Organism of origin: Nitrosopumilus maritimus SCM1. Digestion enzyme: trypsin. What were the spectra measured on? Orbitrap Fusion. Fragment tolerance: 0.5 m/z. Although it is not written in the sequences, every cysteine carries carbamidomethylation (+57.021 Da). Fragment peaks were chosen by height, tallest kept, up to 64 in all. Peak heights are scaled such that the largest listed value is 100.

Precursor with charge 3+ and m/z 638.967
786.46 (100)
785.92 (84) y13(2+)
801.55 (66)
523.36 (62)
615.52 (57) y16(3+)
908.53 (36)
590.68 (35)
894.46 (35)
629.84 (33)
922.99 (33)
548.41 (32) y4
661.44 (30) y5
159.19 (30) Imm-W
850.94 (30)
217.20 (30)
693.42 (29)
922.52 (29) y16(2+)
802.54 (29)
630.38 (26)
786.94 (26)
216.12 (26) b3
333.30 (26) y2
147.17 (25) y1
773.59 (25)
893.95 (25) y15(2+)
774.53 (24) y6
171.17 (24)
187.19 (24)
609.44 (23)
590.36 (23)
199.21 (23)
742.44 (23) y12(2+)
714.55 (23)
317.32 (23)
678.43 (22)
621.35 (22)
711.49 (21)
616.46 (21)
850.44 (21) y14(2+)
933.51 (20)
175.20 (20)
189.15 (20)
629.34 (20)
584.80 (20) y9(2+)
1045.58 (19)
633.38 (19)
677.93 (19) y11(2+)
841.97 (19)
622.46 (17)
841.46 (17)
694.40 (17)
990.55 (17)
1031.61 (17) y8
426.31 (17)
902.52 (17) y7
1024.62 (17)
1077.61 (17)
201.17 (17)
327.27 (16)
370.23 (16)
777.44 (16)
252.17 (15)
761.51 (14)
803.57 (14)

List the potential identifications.
AGSESEADHEQLLSQWK (99%)